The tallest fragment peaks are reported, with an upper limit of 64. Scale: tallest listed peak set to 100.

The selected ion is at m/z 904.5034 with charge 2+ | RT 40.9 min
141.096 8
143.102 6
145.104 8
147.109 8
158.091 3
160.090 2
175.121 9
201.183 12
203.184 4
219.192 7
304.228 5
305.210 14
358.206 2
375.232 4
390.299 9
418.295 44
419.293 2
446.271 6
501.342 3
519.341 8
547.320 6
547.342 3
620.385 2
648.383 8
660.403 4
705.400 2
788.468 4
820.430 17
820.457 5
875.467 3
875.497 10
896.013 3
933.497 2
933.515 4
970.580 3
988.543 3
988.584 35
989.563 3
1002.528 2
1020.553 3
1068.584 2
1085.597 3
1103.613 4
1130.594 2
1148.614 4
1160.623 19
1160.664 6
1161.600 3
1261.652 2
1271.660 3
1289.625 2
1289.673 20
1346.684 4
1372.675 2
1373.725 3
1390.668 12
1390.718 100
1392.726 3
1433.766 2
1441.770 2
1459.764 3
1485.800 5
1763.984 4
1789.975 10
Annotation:
1390.72	y13
418.30	b1
988.58	y9
1289.67	y12
1160.62	y11
820.43	b5
305.21	whole tag
875.50	y8
390.30	a1
175.12	y1
648.38	b3
519.34	b2
547.32	y5
446.27	y4
933.52	b6
660.40	y6
1103.61	y10
375.23	y3
788.47	y7
1148.61	b8
501.34	b2-H2O
1020.55	b7
158.09	y1-NH3
970.58	y9-H2O
1085.60	y10-H2O
1271.66	y12-H2O
358.21	y3-NH3
1002.53	b7-H2O
620.39	a3
1433.77	b11
705.40	b4
1130.59	b8-H2O
Sequence: (itraq8)-ITEGDLSQLTASIR
Confidence in the match: 99%
Modified residues: an iTRAQ 8-plex tag on the N-terminus
Molecular formula: C70[13C]7H134N21[15N]O27
Matched intensity: 71%
Backbone bonds with an ion: 12 of 13
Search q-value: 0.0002
Protein's organism: Mus musculus

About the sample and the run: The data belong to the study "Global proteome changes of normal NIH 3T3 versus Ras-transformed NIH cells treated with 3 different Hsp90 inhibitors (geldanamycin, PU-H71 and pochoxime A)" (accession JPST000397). Sample from Mus musculus. Conditions of this sample: material: cultured fibroblast cells; time: 24 h treatment; medium: DMEM with 10% fetal bovine serum; mixed in run: normal NIH-3T3 and Ras-transformed NIH-3T3 cells treated with vehicle (DMSO), geldanamycin, PU-H71 or pochoxime A. Enzyme used for proteolysis: trypsin. The instrument was TripleTOF 5600.